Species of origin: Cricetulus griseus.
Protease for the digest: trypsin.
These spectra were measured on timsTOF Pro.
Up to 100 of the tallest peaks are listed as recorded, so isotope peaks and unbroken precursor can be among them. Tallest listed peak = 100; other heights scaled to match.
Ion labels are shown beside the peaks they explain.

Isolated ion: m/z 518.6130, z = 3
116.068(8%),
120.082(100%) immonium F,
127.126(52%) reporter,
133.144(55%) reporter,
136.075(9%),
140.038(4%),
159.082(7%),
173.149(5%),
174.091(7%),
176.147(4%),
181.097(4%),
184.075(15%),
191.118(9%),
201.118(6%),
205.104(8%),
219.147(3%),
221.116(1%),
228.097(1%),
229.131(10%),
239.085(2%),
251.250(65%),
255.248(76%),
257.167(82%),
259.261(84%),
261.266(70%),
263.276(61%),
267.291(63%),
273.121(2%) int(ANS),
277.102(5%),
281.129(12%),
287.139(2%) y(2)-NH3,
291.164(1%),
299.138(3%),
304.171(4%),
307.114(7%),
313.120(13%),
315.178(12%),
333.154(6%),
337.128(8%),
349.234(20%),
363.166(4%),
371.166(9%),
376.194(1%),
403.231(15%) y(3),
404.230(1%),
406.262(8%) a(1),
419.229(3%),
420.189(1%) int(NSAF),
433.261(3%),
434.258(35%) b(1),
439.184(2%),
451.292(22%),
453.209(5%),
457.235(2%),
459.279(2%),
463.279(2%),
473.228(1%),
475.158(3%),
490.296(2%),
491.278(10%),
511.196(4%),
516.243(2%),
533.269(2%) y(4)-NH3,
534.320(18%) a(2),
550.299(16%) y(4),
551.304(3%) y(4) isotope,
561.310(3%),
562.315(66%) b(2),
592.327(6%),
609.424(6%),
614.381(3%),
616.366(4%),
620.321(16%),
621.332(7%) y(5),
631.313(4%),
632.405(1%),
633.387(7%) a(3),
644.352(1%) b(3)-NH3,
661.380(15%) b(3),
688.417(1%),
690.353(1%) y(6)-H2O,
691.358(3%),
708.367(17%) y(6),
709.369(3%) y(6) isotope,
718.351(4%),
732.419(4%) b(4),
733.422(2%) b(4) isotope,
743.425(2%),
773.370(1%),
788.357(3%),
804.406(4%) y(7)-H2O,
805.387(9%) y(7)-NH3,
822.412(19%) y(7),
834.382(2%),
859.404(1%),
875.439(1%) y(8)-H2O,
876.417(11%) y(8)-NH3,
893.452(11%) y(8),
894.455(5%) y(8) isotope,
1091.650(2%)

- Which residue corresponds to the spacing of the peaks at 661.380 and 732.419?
  The gap comes to 71.039. The residue that fits is alanine (A), residue mass 71.037.

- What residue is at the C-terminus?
  The residue is arginine (R).

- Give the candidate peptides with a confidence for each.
  (tmtpro)-EQVANSAFVER
Probability correct: 99%
Competing matches: none close

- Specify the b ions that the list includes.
  b1, b2, b3 and b4.

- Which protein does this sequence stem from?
  Heat shock protein 90 alpha (cytosolic), class B member 1 (LOC100754792, A0A8C2MUK8), residues 492 to 502 (shared; other genes: 2).

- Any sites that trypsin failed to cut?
  No missed sites.

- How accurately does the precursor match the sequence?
  Theoretical m/z 518.6129; mass error +0.1 ppm.